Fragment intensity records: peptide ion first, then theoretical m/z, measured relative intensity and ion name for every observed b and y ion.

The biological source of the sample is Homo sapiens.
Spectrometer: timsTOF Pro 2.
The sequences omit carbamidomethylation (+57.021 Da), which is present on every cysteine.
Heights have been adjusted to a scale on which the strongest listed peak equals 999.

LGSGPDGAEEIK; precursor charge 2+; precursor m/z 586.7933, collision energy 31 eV
1) 389.2395[999] y3
2) 518.2820[224] y4
3) 589.3192[561] y5
4) 646.3406[662] y6
5) 655.3046[196] b8
6) 784.3472[403] b9
7) 858.4203[305] y8
8) 913.3898[165] b10
9) 915.4418[235] y9
10) 1026.4739[196] b11
11) 1059.4952[266] y11

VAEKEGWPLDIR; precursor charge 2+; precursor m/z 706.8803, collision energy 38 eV
1) 288.2030[755] y2
2) 300.1554[697] b3
3) 428.2504[610] b4
4) 557.2930[912] b5
5) 613.3668[999] y5
6) 614.3144[755] b6
7) 799.4461[587] y6
8) 800.3937[540] b7
9) 856.4676[587] y7
10) 897.4465[534] b8
11) 985.5101[738] y8
12) 1125.5575[314] b10
13) 1242.6477[610] y10

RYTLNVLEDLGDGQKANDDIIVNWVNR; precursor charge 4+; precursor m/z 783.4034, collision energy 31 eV
1) 374.2110[589] b6++
2) 388.2303[476] y3
3) 394.2141[546] y6++
4) 450.7561[623] y7++
5) 495.2744[463] b8++
6) 552.7878[613] b9++
7) 574.3096[643] y4
8) 609.3299[450] b10++
9) 648.3464[220] b5
10) 688.3525[999] y5
11) 747.4148[353] b6
12) 778.9126[436] y13++
13) 787.4210[693] y6
14) 787.8941[453] b14++
15) 860.4988[77] b7
16) 871.4526[416] y15++
17) 887.4601[333] b16++
18) 900.5050[300] y7
19) 928.9661[383] y16++
20) 944.4816[270] b17++
21) 957.4769[626] y17++
22) 989.5414[406] b8
23) 1013.5891[396] y8
24) 1059.5085[433] b19++
25) 1071.5323[626] y19++
26) 1104.5684[306] b9
27) 1116.0505[922] b20++
28) 1172.5927[316] b21++
29) 1222.1268[310] b22++
30) 1243.6429[336] y10
31) 1357.6859[216] y11
32) 1389.7009[260] b12

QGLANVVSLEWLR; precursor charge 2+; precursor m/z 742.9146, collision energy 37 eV
1) 583.3198[343] b6
2) 603.3250[627] y4
3) 803.4410[544] y6
4) 902.5094[999] y7
5) 1001.5778[851] y8
6) 1115.6207[668] y9
7) 1356.7634[485] y12

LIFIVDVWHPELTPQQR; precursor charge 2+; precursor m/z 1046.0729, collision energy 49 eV
1) 487.3279[437] b4
2) 528.2889[874] y4
3) 586.3963[780] b5
4) 629.3365[976] y5
5) 701.4232[999] b6
6) 800.4916[663] b7
7) 968.5160[843] y8
8) 986.5710[617] b8
9) 1105.5748[898] y9
10) 1123.6299[414] b9
11) 1291.6542[788] y10
12) 1390.7227[406] y11
13) 1604.8180[351] y13